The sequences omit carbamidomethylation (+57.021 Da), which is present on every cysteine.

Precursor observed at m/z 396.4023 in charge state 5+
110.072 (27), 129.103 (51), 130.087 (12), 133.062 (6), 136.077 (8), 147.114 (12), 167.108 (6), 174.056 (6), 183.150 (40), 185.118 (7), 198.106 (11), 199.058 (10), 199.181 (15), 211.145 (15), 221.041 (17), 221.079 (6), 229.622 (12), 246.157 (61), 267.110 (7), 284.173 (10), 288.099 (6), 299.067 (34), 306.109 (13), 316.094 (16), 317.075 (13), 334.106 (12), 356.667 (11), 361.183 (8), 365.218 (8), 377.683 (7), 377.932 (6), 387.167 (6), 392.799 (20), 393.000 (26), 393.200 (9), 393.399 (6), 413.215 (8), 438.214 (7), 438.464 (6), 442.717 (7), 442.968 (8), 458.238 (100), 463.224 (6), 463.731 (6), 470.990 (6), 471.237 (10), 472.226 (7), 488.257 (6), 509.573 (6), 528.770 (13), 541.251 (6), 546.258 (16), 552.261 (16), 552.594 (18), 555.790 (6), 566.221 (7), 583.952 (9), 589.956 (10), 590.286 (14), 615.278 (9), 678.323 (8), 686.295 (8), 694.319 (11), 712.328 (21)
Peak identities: 147.114 y1 +K | 284.173 y2 +H | 413.215 y3 +E | 615.278 y5 +SD | 712.328 y6 +P | 356.667 y6 2+ | 552.261 y14 3+ | 589.956 y15 3+ +I | 211.145 b2 +PI | 488.257 b9 2+ | 129.103 y1-H2O | 130.087 y1-NH3 | 198.106 y3-H2O 2+ | 694.319 y6-H2O | 183.150 a2 | 392.799 prec-H2O 5+ | 393.000 prec-NH3 5+ | 566.221 internal-PSDEH | 110.072 imm(H) | 136.077 imm(Y) | 393.200 prec-NH3 5+ iso1 | 393.399 prec-NH3 5+ iso2 | 552.594 y14 3+ iso1 | 590.286 y15 3+ iso1
ID: PIIEDRHGGYKPSDEHK
ID confidence: near certain, 99%
Not ruled out: -
Modified residues: none | Chemical formula: C86H132N26O28 | Cleavages seen: 8 of 16 | Protein: Creatine kinase B-type (CKB, P12277) | Location: 91-107 | Neutral mass: 1976.975 Da

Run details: Sample: Homo sapiens. Fragment ions were generated by HCD.